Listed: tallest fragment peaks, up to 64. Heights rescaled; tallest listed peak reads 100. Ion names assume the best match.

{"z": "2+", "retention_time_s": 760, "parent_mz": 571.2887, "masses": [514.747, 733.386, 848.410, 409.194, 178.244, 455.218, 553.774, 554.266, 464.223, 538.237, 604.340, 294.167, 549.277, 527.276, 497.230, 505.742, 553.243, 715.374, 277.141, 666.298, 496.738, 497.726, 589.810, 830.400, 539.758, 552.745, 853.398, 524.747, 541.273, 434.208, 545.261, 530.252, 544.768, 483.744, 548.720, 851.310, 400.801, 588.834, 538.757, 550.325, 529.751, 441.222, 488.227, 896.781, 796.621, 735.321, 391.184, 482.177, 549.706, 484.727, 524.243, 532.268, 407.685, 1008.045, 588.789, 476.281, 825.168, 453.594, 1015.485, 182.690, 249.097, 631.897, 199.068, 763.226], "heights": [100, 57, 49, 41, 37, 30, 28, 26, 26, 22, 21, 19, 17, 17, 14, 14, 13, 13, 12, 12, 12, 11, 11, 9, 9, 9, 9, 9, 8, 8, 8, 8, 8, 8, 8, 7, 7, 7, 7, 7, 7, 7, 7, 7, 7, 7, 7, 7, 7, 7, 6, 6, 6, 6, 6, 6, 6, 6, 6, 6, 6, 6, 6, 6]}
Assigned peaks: 476.281 = y4; 604.340 = y5 +Q; 733.386 = y6 +E; 848.410 = y7 +D; 294.167 = b2 +HR; 409.194 = b3 +D; 538.237 = b4 +E; 666.298 = b5 +Q; 455.218 = b7(2+) +SR; 505.742 = b8(2+) +T; 715.374 = y6-18; 830.400 = y7-18; 277.141 = b2-17; 391.184 = b3-18; 735.321 = b6-18; 496.738 = b8-18(2+); 497.230 = b8-17(2+)
Call: HRDEQSRTL
Reliability: very strong
Modified residues: none
Elemental formula: C45H76N18O17
Matched intensity: 39%
Cleavages seen: 6 of 8
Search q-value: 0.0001
Source protein: Diacylglycerol kinase zeta (DGKZ, Q13574)
Residues: 818-826
Organism: Homo sapiens

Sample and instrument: The sample was taken from Homo sapiens. Sample conditions: material: CD34-enriched hematopoietic progenitor cells from mobilized blood; clinical group: benign (no hematological malignancy); extract: HLA class I peptides (W6/32 immunoaffinity); method: nano-LC-MS/MS, Orbitrap Fusion Lumos, CID, positive. The peptides went into the measurement without being digested by a protease. The experiment used CID for fragmentation.